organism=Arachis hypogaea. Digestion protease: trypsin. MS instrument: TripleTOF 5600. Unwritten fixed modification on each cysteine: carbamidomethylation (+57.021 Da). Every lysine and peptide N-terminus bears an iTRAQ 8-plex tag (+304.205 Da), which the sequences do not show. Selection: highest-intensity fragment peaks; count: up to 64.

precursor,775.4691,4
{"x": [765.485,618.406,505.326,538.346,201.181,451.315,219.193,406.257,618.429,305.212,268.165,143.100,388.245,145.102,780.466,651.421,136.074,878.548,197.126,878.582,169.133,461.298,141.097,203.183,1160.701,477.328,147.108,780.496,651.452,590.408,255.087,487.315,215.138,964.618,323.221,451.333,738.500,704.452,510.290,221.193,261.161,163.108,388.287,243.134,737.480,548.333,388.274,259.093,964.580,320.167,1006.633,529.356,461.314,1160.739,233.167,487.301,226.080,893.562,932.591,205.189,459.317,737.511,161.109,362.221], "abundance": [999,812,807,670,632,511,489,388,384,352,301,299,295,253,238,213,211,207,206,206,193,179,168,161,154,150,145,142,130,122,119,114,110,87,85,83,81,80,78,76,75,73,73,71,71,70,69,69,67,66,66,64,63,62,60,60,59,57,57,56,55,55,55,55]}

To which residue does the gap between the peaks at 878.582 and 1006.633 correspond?
The residue mass of glutamine (Q) is 128.059, which matches the gap of 128.051.

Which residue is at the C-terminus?
K, lysine.

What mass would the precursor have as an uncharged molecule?
The value is 3097.847 Da, the product of (m/z − 1.00728) and 4.

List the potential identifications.
- TVLFLQNDGTLKPVAIELSK (0.99)

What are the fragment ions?
mz,ion
765.485,b4
618.406,b3
505.326,b2
538.346,y2
451.315,y1
406.257,b1
305.212,tag ion
268.165,int. PVA
780.466,y4
651.421,y3
197.126,int. PV
878.582,b5
169.133,int. PV-CO
1160.701,y8
477.328,a2
590.408,a3
487.315,b2-H2O
215.138,int. TL
704.452,int. GTLK
510.290,int. PVAIE
261.161,y2-NH3^2
243.134,int. IE
737.480,a4
964.580,y6
1006.633,b6
893.562,y5
932.591,y12^2

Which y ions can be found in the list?
y1, y2, y3, y4, y5, y6, y8 and y12.

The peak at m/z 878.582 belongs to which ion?
The annotation at m/z 878.582 is b5, which stands for the first 5 residues (TVLFL), charge 1+.

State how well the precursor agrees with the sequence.
Using the theoretical m/z of 775.4703, one obtains an error of -1.5 ppm.

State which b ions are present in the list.
b1, b2, b3, b4, b5 and b6.